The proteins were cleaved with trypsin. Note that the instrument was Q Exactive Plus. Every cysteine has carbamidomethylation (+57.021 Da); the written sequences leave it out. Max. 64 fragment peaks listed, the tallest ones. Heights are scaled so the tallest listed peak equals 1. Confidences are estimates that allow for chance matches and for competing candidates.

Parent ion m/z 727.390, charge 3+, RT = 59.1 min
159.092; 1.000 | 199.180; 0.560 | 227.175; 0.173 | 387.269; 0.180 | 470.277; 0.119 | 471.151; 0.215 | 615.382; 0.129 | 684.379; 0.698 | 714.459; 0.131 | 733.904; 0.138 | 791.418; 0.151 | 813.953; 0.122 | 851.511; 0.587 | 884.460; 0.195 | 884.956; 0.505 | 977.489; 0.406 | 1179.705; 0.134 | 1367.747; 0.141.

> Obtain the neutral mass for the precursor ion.
2179.148 Da. Working: subtract the proton mass 1.00728 from the m/z, then multiply by 3.

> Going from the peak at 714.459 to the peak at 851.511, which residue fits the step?
The step is 137.052; histidine (H) has residue mass 137.059 and matches it.

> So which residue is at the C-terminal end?
Arginine, symbol R.

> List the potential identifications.
LLWGEDVGMNTIHVIDLVR, probability 99%

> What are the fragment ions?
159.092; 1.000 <Imm-W> | 199.180; 0.560 <a2> | 227.175; 0.173 <b2> | 387.269; 0.180 <y3> | 470.277; 0.119 <b4> | 471.151; 0.215 <unknown> | 615.382; 0.129 <y5> | 684.379; 0.698 <y12++> | 714.459; 0.131 <y6> | 733.904; 0.138 <y13++> | 791.418; 0.151 <y14++> | 813.953; 0.122 <unknown> | 851.511; 0.587 <y7> | 884.460; 0.195 <y16++> | 884.956; 0.505 <unknown> | 977.489; 0.406 <y17++> | 1179.705; 0.134 <y10> | 1367.747; 0.141 <y12>.